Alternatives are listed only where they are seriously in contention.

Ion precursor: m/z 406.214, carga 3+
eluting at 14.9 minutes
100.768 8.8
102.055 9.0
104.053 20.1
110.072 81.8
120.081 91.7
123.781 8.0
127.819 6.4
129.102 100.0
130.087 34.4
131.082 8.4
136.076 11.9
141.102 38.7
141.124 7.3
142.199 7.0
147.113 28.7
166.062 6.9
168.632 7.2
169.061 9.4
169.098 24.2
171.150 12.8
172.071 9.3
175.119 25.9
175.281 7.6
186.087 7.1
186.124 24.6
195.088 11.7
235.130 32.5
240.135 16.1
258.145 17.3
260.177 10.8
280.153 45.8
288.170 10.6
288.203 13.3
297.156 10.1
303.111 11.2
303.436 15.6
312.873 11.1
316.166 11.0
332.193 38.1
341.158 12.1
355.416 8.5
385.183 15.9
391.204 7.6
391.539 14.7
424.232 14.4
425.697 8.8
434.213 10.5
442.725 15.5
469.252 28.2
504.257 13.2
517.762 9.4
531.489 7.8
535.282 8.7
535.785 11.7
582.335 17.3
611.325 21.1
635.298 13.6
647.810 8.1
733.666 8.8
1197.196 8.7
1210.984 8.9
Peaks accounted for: imm. M (104.053), imm. H (110.072), imm. F (120.081), y1-H2O (129.102), y1-NH3 (130.087), y1 (147.113), internal-NG (172.071), internal-GQ (186.087), internal-HG (195.088), y4++ (235.130), y2-NH3 (258.145), internal-NGM (303.111), b2-NH3 (316.166), y3 (332.193), y8++ (442.725), y4 (469.252), b4 (504.257), y9++ (535.282), y5 (582.335), b5 (635.298)
Suggested sequence: FK[Carbamidomethyl]NGMLHGQK
Confidence: probable
Modifications: carbamidomethylation on K2 | Molecular formula: C53H85N17O14S | Matched intensity: 53% | Bonds covered: 7 of 9 | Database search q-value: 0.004

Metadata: Digestion protease: trypsin. MS/MS acquired on Q Exactive HF-X.